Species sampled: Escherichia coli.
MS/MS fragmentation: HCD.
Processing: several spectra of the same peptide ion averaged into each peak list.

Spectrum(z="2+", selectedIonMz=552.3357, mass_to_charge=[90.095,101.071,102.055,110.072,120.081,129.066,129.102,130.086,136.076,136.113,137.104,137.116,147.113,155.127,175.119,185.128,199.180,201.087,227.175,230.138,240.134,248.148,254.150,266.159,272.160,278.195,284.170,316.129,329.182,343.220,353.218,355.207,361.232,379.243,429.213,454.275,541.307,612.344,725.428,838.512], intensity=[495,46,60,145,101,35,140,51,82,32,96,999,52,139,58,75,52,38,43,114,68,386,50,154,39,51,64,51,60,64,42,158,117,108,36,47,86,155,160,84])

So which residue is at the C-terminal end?
It is lysine (K).

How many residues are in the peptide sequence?
10 amino acid residues.

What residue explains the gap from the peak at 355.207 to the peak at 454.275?
The residue matching the gap of 99.068 is valine (V), residue mass 99.068.

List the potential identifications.
EK(+8)IIASVAEK(+8) (0.99)

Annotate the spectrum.
a1+ 102.055, y1-H2O+ 137.116, y1+ 155.127, b2-H2O+ 248.148, int. IAS-H2O 254.150, b2+ 266.159, int. IAS 272.160, y2+ 284.170, int. ASVA 329.182, y3+ 355.207, b3-H2O+ 361.232, b3+ 379.243, y4+ 454.275, y5+ 541.307, y6+ 612.344, y7+ 725.428, y8+ 838.512

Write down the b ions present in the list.
b2 and b3.

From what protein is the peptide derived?
Ribose-5-phosphate isomerase A (rpiA, P0A7Z0), residues 103 to 112.

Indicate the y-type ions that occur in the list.
y1, y2, y3, y4, y5, y6, y7 and y8.

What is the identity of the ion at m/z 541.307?
The signal at m/z 541.307 corresponds to y5+, namely the last 5 residues (SVAEK), charge 1+.